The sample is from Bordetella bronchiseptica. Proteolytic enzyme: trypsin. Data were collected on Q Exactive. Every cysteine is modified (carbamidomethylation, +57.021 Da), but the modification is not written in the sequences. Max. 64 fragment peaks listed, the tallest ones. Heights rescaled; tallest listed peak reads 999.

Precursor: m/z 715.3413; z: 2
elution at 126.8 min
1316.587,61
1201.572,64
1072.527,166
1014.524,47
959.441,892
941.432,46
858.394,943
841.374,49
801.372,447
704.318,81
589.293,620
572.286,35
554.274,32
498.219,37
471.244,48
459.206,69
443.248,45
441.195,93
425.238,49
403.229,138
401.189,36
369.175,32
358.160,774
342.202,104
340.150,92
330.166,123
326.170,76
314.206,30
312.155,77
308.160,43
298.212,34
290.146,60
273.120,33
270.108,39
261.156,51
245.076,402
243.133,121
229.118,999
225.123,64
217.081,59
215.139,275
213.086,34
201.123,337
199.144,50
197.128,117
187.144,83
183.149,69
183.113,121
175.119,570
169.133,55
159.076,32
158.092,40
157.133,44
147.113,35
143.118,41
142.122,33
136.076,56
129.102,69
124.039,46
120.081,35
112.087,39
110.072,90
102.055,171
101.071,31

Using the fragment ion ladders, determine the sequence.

The precursor's neutral mass is 1428.668 Da, given m/z 715.3413 and charge 2+.

In the y series, reading runs from the C-terminus and begins at water plus a proton (19.018):
y1 175.119: +156.101 = R
y2 290.146: +115.027 = D
y3 403.229: +113.083 = L/I
y 589.293: +186.064 = tentatively W, or A + D, or E + G, order unknown
y 704.318: +115.025 = D
y 801.372: +97.054 = P
y 858.394: +57.022 = G
y 959.441: +101.047 = T
y 1072.527: +113.086 = L/I
y 1201.572: +129.045 = E
y 1316.587: +115.015 = D
Intact peptide (MH+) less the final y ion: 113.09 = L/I

b series, read from the N-terminus, starting from a proton (1.007):
b2 229.118: +228.111 = tentatively D + L/I, or E + V, or M + P, order unknown
b3 358.160: +129.042 = E
b4 471.244: +113.084 = L/I
b5 572.286: +101.042 = T

Result: LDELTGPD<gap 186.064>LDR, incomplete where a mass is shown. Each L may be isoleucine.

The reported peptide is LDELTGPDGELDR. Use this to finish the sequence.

GE accounts for the 186.064 gap (calc. 186.064).
Peptide mass: 1428.673 Da (calculated).

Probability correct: 99%
Ions assigned: b2 229.12; y8 858.39; y9 959.44; b3 358.16; y5 589.29; y1 175.12; y7 801.37; DE internal 245.08; a2 201.12; LT internal 215.14; immonium E 102.06; y10 1072.53; y3 403.23; a3 330.17; EL internal 243.13; LT-H2O internal 197.13; b3-H2O 340.15; LT-CO internal 187.14; y6 704.32; DELT internal 459.21; EL-H2O internal 225.12; y11 1201.57; y12 1316.59; y2 290.15; DE-CO internal 217.08; y8-NH3 841.37; b4 471.24; y9-H2O 941.43; a4 443.25; y1-NH3 158.09; immonium R-NH3 112.09; GPD internal 270.11; y7 2+ 401.19; b5 572.29; PD internal 213.09; y2-NH3 273.12; TG internal 159.08